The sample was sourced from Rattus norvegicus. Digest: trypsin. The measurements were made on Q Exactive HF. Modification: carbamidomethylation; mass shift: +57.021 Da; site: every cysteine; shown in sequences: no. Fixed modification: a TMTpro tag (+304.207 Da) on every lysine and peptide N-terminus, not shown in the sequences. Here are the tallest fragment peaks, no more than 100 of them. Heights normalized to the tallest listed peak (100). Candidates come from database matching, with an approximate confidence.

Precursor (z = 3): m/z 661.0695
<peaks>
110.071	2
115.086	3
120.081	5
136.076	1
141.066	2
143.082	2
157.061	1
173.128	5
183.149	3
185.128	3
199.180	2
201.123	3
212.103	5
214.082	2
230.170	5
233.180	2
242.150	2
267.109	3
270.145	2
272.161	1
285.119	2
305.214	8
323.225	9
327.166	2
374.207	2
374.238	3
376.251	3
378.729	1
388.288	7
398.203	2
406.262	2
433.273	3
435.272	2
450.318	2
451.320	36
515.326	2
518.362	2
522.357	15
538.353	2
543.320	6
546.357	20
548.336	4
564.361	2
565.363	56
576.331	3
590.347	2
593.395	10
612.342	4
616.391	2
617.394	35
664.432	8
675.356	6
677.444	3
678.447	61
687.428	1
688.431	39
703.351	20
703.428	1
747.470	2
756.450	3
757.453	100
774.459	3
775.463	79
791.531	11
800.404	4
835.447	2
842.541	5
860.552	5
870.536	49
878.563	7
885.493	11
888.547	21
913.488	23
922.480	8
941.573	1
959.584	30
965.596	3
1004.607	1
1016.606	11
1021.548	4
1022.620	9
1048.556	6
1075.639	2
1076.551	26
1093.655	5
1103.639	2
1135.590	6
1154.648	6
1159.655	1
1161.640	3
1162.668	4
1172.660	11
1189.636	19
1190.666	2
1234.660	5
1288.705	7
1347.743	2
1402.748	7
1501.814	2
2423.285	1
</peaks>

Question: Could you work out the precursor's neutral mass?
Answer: In daltons, 1980.187, from (m/z − 1.00728) × 3.

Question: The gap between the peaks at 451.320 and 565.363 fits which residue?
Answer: Difference 114.043, in line with asparagine (N) (residue mass 114.043).

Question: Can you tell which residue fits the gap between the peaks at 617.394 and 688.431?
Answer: Gap 71.037: alanine (A), residue mass 71.037.

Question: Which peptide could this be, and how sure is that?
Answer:
  AGLAASIAGSSIINK | almost certain, 99%

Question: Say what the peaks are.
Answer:
451.320,y1
565.363,y2
678.447,y3
791.531,y4
878.563,y5
965.596,y6
1022.620,y7
1093.655,y8
376.251,b1
433.273,b2
546.357,b3
617.394,b4
688.431,b5
775.463,b6
888.547,b7
959.584,b8
1016.606,b9
1103.639,b10
1190.666,b11
548.336,y2-NH3
860.552,y5-H2O
1004.607,y7-H2O
1075.639,y8-H2O
757.453,b6-H2O
870.536,b7-H2O
941.573,b8-H2O
1172.660,b11-H2O
518.362,a3
747.470,a6
1162.668,a11
115.086,int AA-CO
143.082,int AA
173.128,int SI-CO
185.128,int LA
201.123,int SI
242.150,int GLA
272.161,int ASI
305.214,intact tag

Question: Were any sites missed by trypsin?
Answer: Count: 0.

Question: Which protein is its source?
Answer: Diacylglycerol kinase (Dgkh, D3ZSZ6), residues 911 to 925 (not unique: other genes encoding it, 1).

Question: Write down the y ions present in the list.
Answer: y1, y2, y3, y4, y5, y6, y7 and y8.

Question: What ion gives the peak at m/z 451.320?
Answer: Identity of m/z 451.320: y1 - the last residue (K), charge 1+.